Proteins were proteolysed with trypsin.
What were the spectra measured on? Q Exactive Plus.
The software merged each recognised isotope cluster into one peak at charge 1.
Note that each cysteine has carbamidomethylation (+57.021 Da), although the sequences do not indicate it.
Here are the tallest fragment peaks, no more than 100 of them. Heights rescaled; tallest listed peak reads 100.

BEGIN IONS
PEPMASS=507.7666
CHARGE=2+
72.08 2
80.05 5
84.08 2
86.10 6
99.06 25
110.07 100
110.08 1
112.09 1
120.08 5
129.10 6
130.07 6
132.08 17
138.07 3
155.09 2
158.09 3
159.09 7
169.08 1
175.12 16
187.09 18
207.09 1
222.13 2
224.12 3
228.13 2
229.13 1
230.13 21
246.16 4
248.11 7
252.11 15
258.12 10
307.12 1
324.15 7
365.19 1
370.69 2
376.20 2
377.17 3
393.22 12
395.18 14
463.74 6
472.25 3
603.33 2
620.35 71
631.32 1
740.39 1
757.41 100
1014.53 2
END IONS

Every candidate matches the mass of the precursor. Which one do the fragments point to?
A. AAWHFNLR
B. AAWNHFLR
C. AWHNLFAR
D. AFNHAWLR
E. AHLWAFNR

C
Count the b and y ions that match: 2 for A, 2 for B, 8 for C, 2 for D and 2 for E.

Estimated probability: 99%
Peak identities: [(175.12, "y1"), (246.16, "y2"), (393.22, "y3"), (620.35, "y5"), (757.41, "y6"), (472.25, "y7^2"), (258.12, "b2"), (395.18, "b3"), (158.09, "y1-NH3"), (229.13, "y2-NH3"), (376.20, "y3-NH3"), (603.33, "y5-NH3"), (740.39, "y6-NH3"), (370.69, "y6-NH3^2"), (463.74, "y7-NH3^2"), (377.17, "b3-H2O"), (230.13, "a2"), (1014.53, "precursor"), (224.12, "int(HN-CO)"), (228.13, "int(NL)"), (252.11, "int(HN)"), (324.15, "int(WH)"), (365.19, "int(HNL)"), (86.10, "imm L/I"), (110.07, "imm H"), (112.09, "imm R-NH3"), (120.08, "imm F"), (159.09, "imm W")]